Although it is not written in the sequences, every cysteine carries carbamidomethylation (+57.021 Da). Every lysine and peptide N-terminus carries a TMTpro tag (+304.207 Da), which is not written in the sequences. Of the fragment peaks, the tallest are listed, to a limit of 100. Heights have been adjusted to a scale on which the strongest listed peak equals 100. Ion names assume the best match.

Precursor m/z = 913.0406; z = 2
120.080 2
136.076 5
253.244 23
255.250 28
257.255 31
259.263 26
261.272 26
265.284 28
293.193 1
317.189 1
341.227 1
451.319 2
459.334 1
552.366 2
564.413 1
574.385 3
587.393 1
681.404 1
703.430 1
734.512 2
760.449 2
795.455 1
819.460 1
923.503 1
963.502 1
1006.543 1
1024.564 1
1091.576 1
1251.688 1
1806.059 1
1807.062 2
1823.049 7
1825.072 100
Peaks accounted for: [(451.319, "y1"), (564.413, "y2"), (574.385, "b3"), (703.430, "b4"), (734.512, "y4"), (963.502, "b6"), (1091.576, "b7"), (1251.688, "y8"), (1825.072, "precursor")]
Best hit: AVVEEMQGLLK, fairly high
Mods: only the fixed ones
Elemental formula: C69[13C]14H143N15[15N]4O23S
Theoretical neutral mass: 1824.0676 Da
Intensity explained: 37%
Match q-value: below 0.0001
Neutral mass: 1824.067 Da
Stretches of unproven order: A1-V3, E5-M6, G8-L9

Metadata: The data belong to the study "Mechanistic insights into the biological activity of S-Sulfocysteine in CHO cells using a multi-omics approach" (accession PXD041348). Organism(s): Cricetulus griseus. The sample: run type: fraction series; strain: CHO-K1 GS; material: cells; extract: tryptic peptides, high pH reversed-phase fraction; fraction: fraction 3. The sample was digested using trypsin. Instrument used: timsTOF Pro.